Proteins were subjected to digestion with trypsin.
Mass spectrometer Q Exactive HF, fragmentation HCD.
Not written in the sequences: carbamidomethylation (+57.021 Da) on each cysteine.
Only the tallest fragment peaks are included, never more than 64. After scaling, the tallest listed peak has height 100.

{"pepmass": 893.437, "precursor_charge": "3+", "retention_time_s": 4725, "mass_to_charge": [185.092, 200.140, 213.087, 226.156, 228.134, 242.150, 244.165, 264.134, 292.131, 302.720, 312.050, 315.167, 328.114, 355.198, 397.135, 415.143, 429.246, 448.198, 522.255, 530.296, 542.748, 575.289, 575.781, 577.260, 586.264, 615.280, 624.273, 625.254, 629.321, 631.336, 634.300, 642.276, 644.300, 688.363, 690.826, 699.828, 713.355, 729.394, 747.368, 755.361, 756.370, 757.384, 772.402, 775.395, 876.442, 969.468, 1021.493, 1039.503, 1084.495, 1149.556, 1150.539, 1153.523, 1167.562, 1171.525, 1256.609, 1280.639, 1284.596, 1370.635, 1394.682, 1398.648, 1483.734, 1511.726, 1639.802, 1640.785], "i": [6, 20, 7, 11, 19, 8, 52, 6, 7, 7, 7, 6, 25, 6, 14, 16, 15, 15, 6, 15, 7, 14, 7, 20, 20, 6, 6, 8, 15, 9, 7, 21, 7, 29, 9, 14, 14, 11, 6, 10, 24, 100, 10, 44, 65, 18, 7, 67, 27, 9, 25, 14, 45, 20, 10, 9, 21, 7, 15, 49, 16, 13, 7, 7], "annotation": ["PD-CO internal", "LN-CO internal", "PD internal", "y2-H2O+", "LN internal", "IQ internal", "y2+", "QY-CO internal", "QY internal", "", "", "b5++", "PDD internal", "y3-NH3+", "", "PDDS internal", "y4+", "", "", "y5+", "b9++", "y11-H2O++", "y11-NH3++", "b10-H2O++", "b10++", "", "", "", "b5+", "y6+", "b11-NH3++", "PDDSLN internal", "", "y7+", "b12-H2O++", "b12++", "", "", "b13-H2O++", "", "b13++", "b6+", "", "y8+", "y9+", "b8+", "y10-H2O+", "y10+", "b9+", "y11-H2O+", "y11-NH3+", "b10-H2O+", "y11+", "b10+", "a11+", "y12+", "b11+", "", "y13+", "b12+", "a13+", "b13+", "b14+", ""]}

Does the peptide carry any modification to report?
No, nothing to report.

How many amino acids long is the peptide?
Residue count: 24.

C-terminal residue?
Lysine, K.

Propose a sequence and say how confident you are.
IERETQPDDSLNIQYTSGTTGQPK
P(correct): 99%

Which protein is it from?
Medium-chain acyl-CoA ligase ACSF2, mitochondrial (acs-1, Q9UAV8, Caenorhabditis elegans), residues 246 to 269.

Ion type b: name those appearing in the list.
b5, b6, b8, b9, b10, b11, b12, b13 and b14.

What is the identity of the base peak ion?
For m/z 757.384, the assignment is b6+: the first 6 residues (IERETQ), charge 1+.

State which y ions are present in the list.
y2, y4, y5, y6, y7, y8, y9, y10, y11, y12 and y13.